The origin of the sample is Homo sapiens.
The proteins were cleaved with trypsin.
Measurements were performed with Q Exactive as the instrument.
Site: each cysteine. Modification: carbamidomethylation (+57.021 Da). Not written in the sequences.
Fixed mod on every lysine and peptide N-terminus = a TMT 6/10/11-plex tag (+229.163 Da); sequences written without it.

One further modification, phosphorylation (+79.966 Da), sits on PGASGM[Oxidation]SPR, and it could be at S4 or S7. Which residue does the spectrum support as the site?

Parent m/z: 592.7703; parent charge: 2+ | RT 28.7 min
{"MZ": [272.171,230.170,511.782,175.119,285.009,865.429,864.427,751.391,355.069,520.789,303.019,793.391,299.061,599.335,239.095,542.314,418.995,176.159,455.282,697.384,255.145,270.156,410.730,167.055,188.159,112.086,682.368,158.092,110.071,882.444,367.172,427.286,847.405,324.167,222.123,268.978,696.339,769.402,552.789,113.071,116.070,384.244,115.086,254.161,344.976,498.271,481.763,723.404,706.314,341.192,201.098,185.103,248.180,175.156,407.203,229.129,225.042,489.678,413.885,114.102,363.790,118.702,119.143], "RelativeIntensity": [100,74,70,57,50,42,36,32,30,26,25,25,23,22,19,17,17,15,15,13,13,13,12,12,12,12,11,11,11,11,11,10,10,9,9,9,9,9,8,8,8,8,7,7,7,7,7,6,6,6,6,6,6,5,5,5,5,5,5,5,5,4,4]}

The observation of b4 at 542.314 and b5 at 599.335 is consistent with S7 and inconsistent with S4. S7 is the modified position, so the peptide reads PGASGM[Oxidation]S[Phospho]PR.

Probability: 99%
Annotated peaks: imm R-NH3 = 112.086, y1-NH3 = 158.092, y1 = 175.119, intact tag = 230.170, y2-H2O = 254.161, y2-NH3 = 255.145, y2 = 272.171, y3-H3PO4 = 341.192, b2 = 384.244, a3 = 427.286, b3 = 455.282, b4 = 542.314, b5 = 599.335, b6-CH4SO = 682.368